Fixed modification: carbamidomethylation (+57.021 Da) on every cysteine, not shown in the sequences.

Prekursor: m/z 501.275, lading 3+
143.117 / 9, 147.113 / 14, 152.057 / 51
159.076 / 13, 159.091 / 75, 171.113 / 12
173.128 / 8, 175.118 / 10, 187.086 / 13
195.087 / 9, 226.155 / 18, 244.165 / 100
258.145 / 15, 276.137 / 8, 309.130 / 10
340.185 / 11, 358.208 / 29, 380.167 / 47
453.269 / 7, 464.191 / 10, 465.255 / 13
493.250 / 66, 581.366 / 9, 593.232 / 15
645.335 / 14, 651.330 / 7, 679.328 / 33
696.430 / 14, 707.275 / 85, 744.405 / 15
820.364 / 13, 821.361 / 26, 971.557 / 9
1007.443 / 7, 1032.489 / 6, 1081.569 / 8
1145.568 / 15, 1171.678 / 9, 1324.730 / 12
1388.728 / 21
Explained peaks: 143.117 a2 | 147.113 y1 | 171.113 b2 | 226.155 y2-H2O | 244.165 y2 | 340.185 int PEL | 453.269 int PELI | 581.366 y5-H2O | 696.430 y6 | 971.557 y8 | 1032.489 b9 | 1081.569 b10-CH4SO | 1145.568 b10 | 1171.678 y10 | 1324.730 y12-CH4SO | 1388.728 y12
Proposed peptide: LGCTVM[Oxidation]KPELIPK - very high
PTMs: oxidation on M6; Elemental formula: C66H116N16O19S2; Calculated mass: 1500.8044 Da; Cleavages seen: 9 of 12; Protein match: RRM domain-containing protein (nifk-1, Q22135); Position in protein: 103-115; Protein's organism: Caenorhabditis elegans

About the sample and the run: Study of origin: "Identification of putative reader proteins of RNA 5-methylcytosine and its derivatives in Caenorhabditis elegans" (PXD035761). The sample derives from Caenorhabditis elegans. Recorded for this sample: material: whole worm lysate, RNA bait pulldown; time: gravid adult; medium: NGM plates with E. coli HB101. The protein sample was treated with trypsin for digestion. Measurements were performed with Q Exactive as the instrument. Peaks come from MaxQuant's processed lists, in which most multiply charged fragments are given as 1+.